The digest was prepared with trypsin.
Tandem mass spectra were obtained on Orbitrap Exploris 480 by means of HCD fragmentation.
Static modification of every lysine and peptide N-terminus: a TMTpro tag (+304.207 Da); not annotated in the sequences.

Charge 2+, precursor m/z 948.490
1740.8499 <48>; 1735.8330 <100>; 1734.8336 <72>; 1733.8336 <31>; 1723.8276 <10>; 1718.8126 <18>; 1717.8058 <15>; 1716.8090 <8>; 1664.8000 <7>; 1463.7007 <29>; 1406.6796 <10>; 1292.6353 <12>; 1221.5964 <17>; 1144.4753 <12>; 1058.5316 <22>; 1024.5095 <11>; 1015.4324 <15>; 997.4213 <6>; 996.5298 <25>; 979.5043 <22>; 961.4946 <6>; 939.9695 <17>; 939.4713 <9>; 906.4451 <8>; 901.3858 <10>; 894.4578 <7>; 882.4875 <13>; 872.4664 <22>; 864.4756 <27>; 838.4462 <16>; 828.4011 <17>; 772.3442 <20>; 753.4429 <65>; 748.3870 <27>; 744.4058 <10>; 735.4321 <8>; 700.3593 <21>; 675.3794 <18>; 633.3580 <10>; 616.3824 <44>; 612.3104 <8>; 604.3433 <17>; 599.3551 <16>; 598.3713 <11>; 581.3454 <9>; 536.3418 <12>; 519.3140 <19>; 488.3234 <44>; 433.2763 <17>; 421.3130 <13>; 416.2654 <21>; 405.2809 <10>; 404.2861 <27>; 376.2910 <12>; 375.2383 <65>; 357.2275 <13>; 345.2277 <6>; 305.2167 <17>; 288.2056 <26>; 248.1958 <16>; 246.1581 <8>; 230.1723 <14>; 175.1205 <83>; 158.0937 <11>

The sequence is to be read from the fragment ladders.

The precursor at m/z 948.490 with charge 2+ has a neutral mass of 1894.965 Da.

The y ladder begins at 19.018 (water plus a proton) and is read from the C-terminus:
y1 175.1205: +156.1027 = R
y2 246.1581: +71.0376 = A
y3 345.2277: +99.0696 = V
y4 416.2654: +71.0377 = A
y ion 744.4058: +328.1404 = an unassigned stretch
y ion 872.4664: +128.0606 = Q
y ion 1058.5316: +186.0652 = a mass that would fit W, or A + D, or E + G
y ion 1221.5964: +163.0648 = Y
y ion 1292.6353: +71.0389 = A
y ion 1406.6796: +114.0443 = N
y ion 1463.7007: +57.0211 = G
Step from the last y ion to MH+: 432.27 = Q with the terminal +304.21

Start at 1.007 (a proton) and follow the b series from the N-terminus:
b1 433.2763: +432.2690 = Q with the terminal +304.21
b3 604.3433: +171.0670 = a mass that would fit G + N
b4 675.3794: +71.0361 = A
b5 838.4462: +163.0668 = Y
b ion 1024.5095: +186.0633 = a mass that would fit W, or A + D, or E + G

So far the sequence reads QGNAY{186.0633}Q{328.1404}AVAR, with masses in place of the unread parts.

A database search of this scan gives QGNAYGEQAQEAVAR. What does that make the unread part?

Gap 186.0633 -> GE (186.064)
Gap 328.1404 -> AQE (328.138)
Its calculated mass is 1894.946 Da, and the precursor gives 1894.965.

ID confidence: firm, 99%
Ions assigned:
y1-NH3: 158.09
y1: 175.12
y2: 246.16
whole tag: 305.22
y3: 345.23
a1: 405.28
y4: 416.27
b1: 433.28
b3: 604.34
b4: 675.38
y7: 744.41
b5: 838.45
y8: 872.47
parent-NH3²⁺: 939.97
b7: 1024.51
y10: 1058.53
y11: 1221.60
y12: 1292.64
y13: 1406.68
y14: 1463.70